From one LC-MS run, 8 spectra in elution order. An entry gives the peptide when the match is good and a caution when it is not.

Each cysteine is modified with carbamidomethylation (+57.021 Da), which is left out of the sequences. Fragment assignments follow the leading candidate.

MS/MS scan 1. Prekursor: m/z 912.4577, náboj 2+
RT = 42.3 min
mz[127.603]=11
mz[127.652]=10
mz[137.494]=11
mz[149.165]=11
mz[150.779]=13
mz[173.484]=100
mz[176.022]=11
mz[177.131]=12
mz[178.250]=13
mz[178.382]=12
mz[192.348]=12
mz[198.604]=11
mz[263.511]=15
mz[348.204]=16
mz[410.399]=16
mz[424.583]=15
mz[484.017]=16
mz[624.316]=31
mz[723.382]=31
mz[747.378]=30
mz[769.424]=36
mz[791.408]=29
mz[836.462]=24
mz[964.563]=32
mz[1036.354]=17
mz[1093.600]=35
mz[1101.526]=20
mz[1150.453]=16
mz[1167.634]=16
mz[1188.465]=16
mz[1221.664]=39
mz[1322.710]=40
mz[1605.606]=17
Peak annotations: 624.316: y6; 723.382: y7; 836.462: y8; 964.563: y9; 1093.600: y10; 1221.664: y11; 1322.710: y12; 1101.526: b11
Candidate sequences: {"GGGGCLTQEKIVAGYASR": "highly likely, 90%"}
Elemental formula: C76H126N24O26S | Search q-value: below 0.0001 | Protein's organism: Homo sapiens

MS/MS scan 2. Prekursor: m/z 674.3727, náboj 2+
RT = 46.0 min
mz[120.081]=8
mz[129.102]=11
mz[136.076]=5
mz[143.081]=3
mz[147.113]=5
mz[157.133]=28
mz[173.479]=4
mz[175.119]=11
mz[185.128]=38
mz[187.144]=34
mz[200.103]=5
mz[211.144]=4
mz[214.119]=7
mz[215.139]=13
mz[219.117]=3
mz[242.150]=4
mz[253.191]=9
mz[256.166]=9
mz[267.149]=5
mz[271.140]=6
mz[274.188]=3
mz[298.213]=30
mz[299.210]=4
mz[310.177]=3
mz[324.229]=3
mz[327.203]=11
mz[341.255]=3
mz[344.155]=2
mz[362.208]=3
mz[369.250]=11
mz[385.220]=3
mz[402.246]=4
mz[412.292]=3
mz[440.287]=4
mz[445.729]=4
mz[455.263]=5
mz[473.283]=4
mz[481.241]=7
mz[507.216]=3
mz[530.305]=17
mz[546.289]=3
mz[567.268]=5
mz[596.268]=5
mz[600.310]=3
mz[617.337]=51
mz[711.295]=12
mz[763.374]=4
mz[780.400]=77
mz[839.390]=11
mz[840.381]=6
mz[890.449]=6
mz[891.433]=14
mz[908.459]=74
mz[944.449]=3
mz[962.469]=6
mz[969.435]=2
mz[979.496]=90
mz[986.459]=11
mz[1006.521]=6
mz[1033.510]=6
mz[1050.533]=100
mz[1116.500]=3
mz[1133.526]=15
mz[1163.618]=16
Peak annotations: 175.119: y1; 274.188: y2; 402.246: y3; 473.283: y4; 530.305: y5; 617.337: y6; 780.400: y7; 908.459: y8; 979.496: y9; 1050.533: y10; 1163.618: y11; 185.128: b2; 298.213: b3; 369.250: b4; 440.287: b5; 385.220: y3-NH3; 600.310: y6-NH3; 763.374: y7-NH3; 890.449: y8-H2O; 891.433: y8-NH3; 445.729: y8-H2O 2+; 962.469: y9-NH3; 1033.510: y10-NH3; 157.133: a2; 341.255: a4; 412.292: a5; 143.081: internal-AA; 200.103: internal-AQ; 256.166: internal-IAA; 271.140: internal-AAQ; 344.155: internal-SGAQ; 136.076: immonium Y
Candidate sequences: {"ALIAAQYSGAQVR": "almost certain, 99%"}
Elemental formula: C59H98N18O18 | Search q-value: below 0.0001 | Protein's organism: Homo sapiens

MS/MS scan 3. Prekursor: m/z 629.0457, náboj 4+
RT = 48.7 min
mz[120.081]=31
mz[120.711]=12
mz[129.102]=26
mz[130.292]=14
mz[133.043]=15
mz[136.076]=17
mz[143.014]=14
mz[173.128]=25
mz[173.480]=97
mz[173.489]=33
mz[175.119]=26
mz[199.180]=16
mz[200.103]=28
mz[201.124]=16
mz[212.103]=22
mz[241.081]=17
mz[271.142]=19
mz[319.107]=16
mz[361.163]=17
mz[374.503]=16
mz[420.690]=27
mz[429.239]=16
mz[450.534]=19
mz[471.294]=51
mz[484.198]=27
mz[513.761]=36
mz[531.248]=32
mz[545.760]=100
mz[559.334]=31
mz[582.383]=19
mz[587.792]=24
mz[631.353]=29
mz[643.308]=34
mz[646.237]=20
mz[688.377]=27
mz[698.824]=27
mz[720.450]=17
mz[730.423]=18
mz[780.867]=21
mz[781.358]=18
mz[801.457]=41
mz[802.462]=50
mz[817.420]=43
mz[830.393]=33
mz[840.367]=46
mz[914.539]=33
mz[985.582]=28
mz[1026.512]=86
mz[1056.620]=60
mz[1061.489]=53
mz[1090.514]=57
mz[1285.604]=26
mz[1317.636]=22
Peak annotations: 559.334: y5; 688.377: y6; 817.420: y7; 1061.489: y9; 531.248: y9 2+; 587.792: y10 2+; 780.867: y13 2+; 484.198: b4; 840.367: b7; 420.690: b7 2+; 129.102: y1-H2O; 1285.604: y11-NH3; 643.308: y11-NH3 2+; 212.103: b2-CH4SO
Candidate sequences: {"M(+15.99)QAHIQDLEEQLDEEEGARQK": "highly likely, 90%"}
Elemental formula: C102H165N31O41S | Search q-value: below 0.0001 | Protein's organism: Homo sapiens

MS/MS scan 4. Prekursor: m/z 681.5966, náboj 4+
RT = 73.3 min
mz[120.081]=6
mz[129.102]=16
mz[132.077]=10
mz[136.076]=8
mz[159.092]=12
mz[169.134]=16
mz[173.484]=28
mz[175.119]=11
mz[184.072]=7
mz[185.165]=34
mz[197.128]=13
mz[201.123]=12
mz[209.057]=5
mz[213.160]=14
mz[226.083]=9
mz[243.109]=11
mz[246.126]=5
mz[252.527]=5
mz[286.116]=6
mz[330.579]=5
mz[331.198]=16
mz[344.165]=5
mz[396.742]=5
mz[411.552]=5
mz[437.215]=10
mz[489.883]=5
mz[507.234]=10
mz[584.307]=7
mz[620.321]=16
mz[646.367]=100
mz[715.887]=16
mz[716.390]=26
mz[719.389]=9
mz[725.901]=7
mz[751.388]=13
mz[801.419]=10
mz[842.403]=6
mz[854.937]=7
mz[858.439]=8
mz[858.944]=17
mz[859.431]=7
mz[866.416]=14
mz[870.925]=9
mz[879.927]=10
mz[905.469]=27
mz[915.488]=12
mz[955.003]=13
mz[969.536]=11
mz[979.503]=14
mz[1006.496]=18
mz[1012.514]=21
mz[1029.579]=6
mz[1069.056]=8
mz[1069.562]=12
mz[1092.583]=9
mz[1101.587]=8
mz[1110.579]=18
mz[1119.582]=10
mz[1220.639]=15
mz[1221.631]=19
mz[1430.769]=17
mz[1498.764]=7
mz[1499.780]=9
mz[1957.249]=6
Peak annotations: 175.119: y1; 437.215: y3; 751.388: y5; 866.416: y6; 979.503: y7; 1092.583: y8; 870.925: y14 2+; 1221.631: y9-H2O; 120.081: immonium F; 159.092: immonium W
Candidate sequences: {"M(+15.99)AVNKAGPVVTDNGNFILDWKFDR": "highly likely, 90%"}
Elemental formula: C122H187N33O36S | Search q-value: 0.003 | Protein's organism: Homo sapiens

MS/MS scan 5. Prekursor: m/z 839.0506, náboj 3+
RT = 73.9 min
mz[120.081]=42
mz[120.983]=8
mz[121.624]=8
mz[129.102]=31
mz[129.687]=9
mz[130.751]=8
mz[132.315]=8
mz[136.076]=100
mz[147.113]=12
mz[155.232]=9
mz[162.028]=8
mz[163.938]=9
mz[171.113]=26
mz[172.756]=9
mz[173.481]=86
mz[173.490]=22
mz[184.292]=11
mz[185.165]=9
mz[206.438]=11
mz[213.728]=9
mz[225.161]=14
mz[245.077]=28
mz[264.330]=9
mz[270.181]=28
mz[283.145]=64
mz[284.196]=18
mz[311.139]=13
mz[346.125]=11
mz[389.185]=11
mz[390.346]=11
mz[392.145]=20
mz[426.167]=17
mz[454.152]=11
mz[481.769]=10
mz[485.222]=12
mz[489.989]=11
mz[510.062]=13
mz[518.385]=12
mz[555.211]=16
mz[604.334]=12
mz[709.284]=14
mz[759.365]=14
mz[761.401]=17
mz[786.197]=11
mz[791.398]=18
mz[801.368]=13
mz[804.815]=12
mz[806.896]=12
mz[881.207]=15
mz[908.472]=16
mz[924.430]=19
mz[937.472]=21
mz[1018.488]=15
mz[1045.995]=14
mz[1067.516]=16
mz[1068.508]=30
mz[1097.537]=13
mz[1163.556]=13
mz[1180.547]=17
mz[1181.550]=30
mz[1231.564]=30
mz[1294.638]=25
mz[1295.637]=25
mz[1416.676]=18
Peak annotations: 147.113: y1; 761.401: y7; 908.472: y8; 1068.508: y9; 1231.564: y10; 1416.676: y12; 759.365: y13 2+; 924.430: y16 2+; 311.139: b2; 426.167: b3; 555.211: b4; 129.102: y1-H2O; 283.145: a2; 346.125: internal-EDT; 392.145: internal-FDE; 120.081: immonium F; 136.076: immonium Y
Candidate sequences: {"YFDEISQDTGKYCFGVEDTLK": "almost certain, 99%"}
Elemental formula: C112H163N25O39S | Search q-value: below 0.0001 | Protein's organism: Homo sapiens

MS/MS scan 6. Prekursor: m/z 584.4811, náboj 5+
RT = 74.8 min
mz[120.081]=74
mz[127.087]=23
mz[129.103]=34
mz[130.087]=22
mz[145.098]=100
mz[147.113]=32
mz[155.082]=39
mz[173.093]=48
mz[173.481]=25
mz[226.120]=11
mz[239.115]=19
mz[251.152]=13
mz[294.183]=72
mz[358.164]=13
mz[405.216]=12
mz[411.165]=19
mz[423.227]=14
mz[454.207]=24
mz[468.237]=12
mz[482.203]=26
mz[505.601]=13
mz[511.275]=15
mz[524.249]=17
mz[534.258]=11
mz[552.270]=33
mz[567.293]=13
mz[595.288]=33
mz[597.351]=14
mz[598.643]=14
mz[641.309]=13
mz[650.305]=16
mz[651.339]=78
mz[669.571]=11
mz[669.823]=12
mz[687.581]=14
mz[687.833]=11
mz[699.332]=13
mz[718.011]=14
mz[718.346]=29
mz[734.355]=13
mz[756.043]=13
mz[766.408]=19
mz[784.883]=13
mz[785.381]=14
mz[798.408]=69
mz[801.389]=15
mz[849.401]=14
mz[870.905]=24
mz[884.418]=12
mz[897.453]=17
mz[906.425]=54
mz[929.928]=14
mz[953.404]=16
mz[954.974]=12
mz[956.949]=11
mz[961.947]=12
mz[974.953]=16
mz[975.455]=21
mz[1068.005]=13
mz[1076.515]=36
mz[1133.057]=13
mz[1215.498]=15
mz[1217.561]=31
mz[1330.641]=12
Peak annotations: 147.113: y1; 294.183: y2; 423.227: y3; 552.270: y4; 651.339: y5; 798.408: y6; 468.237: y7 2+; 766.408: y12 2+; 511.275: y12 3+; 897.453: y14 2+; 598.643: y14 3+; 954.974: y15 2+; 1076.515: y18 2+; 718.011: y18 3+; 1133.057: y19 2+; 801.389: y20 3+; 173.093: b2; 129.103: y1-H2O; 130.087: y1-NH3; 405.216: y3-H2O; 534.258: y4-H2O; 1068.005: y18-NH3 2+; 155.082: b2-H2O; 226.120: b3-H2O; 145.098: a2; 239.115: internal-TH; 251.152: internal-HL; 358.164: internal-VEE; 411.165: internal-GDTH; 120.081: immonium F; 718.346: y18 3+ isotope
Candidate sequences: {"ATAGDTHLGGEDFDNRLVNHFVEEFK": "almost certain, 99%"}
Elemental formula: C128H188N36O43 | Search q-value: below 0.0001 | Protein's organism: Homo sapiens

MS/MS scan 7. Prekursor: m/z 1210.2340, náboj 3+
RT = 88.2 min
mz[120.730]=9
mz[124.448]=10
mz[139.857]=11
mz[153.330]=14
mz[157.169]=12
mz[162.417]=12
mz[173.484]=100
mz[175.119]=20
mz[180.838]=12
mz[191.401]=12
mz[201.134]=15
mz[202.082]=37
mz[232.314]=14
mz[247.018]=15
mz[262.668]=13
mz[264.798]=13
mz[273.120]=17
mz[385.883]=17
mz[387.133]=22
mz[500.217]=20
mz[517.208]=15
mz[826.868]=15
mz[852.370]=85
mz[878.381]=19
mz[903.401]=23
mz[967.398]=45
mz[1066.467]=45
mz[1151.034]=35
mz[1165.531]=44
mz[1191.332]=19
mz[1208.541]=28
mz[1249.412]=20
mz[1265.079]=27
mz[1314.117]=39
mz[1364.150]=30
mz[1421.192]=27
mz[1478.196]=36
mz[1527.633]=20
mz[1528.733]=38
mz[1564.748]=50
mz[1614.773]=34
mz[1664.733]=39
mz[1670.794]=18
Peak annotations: 175.119: y1; 852.370: y7; 967.398: y8; 1066.467: y9; 1165.531: y10; 1664.733: y14; 1314.117: y22 2+; 202.082: b2; 273.120: b3; 903.401: b9; 387.133: internal-PCE; 500.217: internal-PCEI
Candidate sequences: {"SNAETATDLVVLDRYTSQPCEIVVDCGPFTDR": "highly likely, 90%"}
Elemental formula: C153H242N42O56S2 | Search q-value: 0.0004 | Protein's organism: Homo sapiens

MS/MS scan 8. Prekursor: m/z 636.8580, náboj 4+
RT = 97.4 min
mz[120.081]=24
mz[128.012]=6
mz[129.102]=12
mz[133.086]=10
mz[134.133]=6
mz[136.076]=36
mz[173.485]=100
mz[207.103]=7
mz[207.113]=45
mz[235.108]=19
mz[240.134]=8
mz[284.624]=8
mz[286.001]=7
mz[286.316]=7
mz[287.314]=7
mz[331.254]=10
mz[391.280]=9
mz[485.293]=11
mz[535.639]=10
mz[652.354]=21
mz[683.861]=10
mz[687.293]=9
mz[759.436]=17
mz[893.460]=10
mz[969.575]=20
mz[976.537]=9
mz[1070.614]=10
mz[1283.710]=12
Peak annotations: 759.436: y7; 969.575: y9; 485.293: y9 2+; 1070.614: y10; 235.108: b2; 129.102: y1-H2O; 207.113: a2; 120.081: immonium F; 136.076: immonium Y
Candidate sequences: {"AYAALAALEKLFPDTPLALDANKK": "about even, 60%"}

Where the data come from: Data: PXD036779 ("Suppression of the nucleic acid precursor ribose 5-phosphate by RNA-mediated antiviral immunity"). Taxonomy: Homo sapiens. The sample: strain: HEK293 (PKR suppressed); material: cells; time: 48 h after transfection; extract: GFP-Trap pull-down, tryptic digest. Protein digestion was performed with trypsin. Run on Orbitrap Fusion.